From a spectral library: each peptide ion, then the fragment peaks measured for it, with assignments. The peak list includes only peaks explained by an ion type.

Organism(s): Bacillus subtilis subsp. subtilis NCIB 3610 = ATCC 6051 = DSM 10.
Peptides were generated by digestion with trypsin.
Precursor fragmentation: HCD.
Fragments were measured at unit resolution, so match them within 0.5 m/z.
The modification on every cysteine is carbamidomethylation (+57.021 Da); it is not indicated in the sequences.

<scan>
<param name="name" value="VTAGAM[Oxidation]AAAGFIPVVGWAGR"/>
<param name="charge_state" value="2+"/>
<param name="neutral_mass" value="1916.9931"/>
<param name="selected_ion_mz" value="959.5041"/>
<mz_values>214.09 244.03 301.13 372.08 400.14 489.09 546.13 590.21 671.19 689.28 841.41 842.42 954.35 1101.62 1158.66 1159.73</mz_values>
<intensity_values>22 11 11 16 15 19 24 100 15 10 98 29 20 22 71 22</intensity_values>
<ion>"y2-H2O" "a3" "a4" "a5" "b5" "y4" "y5" "a7" "b8-H2O" "b8" "y8" "y8 13C" "y9" "y10" "y11" "y11 13C"</ion>
</scan>
Match probability: 0.99

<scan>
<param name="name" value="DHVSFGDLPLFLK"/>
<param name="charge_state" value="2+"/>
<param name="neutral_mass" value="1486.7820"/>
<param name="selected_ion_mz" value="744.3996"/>
<mz_values>225.15 235.16 253.13 260.15 324.22 334.14 352.19 353.20 407.21 421.14 439.16 484.70 520.20 558.15 568.18 586.20 617.26 730.43 731.51 735.43 758.27 853.37 871.36 872.53 902.52 903.53 1049.52 1050.57 1081.45 1082.54 1136.63 1137.69</mz_values>
<intensity_values>13 9 100 9 2 7 41 5 13 6 10 8 3 3 6 2 26 14 3 4 9 2 12 6 10 3 7 3 6 3 28 16</intensity_values>
<ion>"a2" "b2-H2O" "b2" "y2" "a3" "b3-H2O" "b3" "b3 13C" "y3" "b4-H2O" "b4" "b9 2+" "y4" "a5" "b5-H2O" "b5" "y5" "y6" "y6 13C" "precursor-H2O 2+" "b7" "b8-H2O" "b8" "b8 13C" "y8" "y8 13C" "y9" "y9 13C" "b10" "b10 13C" "y10" "y10 13C"</ion>
</scan>
Match probability: 0.99

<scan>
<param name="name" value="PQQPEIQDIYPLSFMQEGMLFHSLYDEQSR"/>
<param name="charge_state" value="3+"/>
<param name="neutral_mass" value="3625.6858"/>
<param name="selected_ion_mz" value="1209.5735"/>
<mz_values>226.14 262.16 326.15 337.11 354.16 355.12 390.18 423.14 451.17 519.21 520.26 580.16 634.20 665.28 693.27 797.27 798.34 821.34 910.30 920.57 936.33 997.37 998.45 1049.42 1134.51 1135.54</mz_values>
<intensity_values>80 5 8 10 100 24 9 7 8 26 10 13 9 4 15 11 5 7 9 4 7 22 17 6 22 18</intensity_values>
<ion>"b2" "y2" "a3" "b3-NH3" "b3" "b3 13C" "y3" "a4" "b4" "y4" "y4 13C" "b5" "y5" "a6" "b6" "y6" "y6 13C" "b7" "y7" "y15 2+" "b8" "y8" "y8 13C" "b9" "y9" "y9 13C"</ion>
</scan>
Match probability: 0.99

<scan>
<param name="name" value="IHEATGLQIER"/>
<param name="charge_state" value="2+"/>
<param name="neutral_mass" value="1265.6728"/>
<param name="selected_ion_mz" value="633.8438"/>
<mz_values>251.17 286.08 380.14 451.14 545.23 552.07 568.30 577.25 624.88 715.33 716.14 816.33 817.41 833.36 887.42 888.38 998.46 1016.46 1017.47</mz_values>
<intensity_values>70 8 30 7 5 4 9 54 5 16 4 23 10 9 57 17 10 100 39</intensity_values>
<ion>"b2" "y2-H2O" "b3" "b4" "y4" "b5" "y10-H2O 2+" "y10 2+" "precursor-H2O 2+" "y6" "y6 13C" "y7" "y7 13C" "b8-NH3" "y8" "y8 13C" "y9-H2O" "y9" "y9 13C"</ion>
</scan>
Match probability: 0.99